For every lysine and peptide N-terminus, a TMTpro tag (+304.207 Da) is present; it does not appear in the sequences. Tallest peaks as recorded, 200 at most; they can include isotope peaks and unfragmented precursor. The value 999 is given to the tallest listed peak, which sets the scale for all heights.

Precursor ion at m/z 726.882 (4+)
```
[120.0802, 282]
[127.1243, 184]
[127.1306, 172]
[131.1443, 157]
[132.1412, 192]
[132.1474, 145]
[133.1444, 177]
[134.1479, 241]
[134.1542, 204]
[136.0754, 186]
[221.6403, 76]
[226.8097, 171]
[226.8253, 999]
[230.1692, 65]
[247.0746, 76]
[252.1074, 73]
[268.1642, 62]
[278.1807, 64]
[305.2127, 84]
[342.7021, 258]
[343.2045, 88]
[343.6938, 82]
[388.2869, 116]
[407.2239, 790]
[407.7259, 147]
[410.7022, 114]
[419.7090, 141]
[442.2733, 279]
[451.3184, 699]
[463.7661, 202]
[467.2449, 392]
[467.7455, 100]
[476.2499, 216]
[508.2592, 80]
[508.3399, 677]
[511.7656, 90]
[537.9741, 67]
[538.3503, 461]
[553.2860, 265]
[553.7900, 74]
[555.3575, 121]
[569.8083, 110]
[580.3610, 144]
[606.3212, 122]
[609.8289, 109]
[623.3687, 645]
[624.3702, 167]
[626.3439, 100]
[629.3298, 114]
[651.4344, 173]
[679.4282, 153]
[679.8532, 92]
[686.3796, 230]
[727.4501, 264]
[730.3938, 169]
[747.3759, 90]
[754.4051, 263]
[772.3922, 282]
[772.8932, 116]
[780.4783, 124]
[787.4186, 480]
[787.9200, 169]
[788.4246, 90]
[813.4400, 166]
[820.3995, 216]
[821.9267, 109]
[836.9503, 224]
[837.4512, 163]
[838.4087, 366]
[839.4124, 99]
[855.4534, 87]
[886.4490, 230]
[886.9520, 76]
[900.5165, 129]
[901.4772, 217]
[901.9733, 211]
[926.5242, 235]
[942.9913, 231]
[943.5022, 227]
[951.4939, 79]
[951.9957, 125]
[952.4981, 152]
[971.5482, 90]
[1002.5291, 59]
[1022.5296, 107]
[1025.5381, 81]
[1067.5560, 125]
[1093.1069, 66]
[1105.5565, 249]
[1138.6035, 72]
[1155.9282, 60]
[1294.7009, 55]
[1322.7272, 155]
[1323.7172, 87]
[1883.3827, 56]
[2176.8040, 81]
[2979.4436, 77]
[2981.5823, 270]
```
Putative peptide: HLEQ[+0.9840]LPDLAHNVETFTMDGK
Conf.: near certain, 99%
Monoisotopic mass: 2903.4984 Da | Matched intensity: 53% | Bonds covered: 18 of 19 | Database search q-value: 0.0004 | Protein: Uncharacterized protein (Bd1072, Q6MP00) | Neutral mass: 2903.499 Da | Residues the ladder does not order: P6-D7
Fragment matches:
m/z 120.0802: imm. F
m/z 127.1243: tag reporter
m/z 127.1306: tag reporter
m/z 131.1443: tag reporter
m/z 132.1412: tag reporter
m/z 132.1474: tag reporter
m/z 133.1444: tag reporter
m/z 134.1479: tag reporter
m/z 134.1542: tag reporter
m/z 221.6403: b1^2
m/z 247.0746: MD internal
m/z 252.1074: HN internal
m/z 278.1807: b2^2
m/z 305.2127: intact tag
m/z 342.7021: b3^2
m/z 343.2045: b3^2 M+1
m/z 407.2239: b4^2
m/z 407.7259: b4^2 M+1
m/z 442.2733: b1
m/z 451.3184: y1
m/z 463.7661: b5^2
m/z 508.3399: y2
m/z 555.3575: b2
m/z 569.8083: b7^2
m/z 623.3687: y3
m/z 624.3702: y3 M+1
m/z 626.3439: b8^2
m/z 730.3938: b10^2
m/z 754.4051: y4
m/z 787.4186: b11^2
m/z 787.9200: b11^2 M+1
m/z 788.4246: b11^2 M+2
m/z 813.4400: b4
m/z 836.9503: b12^2
m/z 837.4512: b12^2 M+1
m/z 855.4534: y5
m/z 901.4772: b13^2
m/z 901.9733: b13^2 M+1
m/z 926.5242: b5
m/z 942.9913: b14-H2O^2
m/z 951.9957: b14^2
m/z 952.4981: b14^2 M+1
m/z 1002.5291: y6
m/z 1025.5381: b15^2
m/z 1138.6035: b7
m/z 1322.7272: b9

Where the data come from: Enzyme: trypsin. What were the spectra measured on? Orbitrap Fusion Lumos.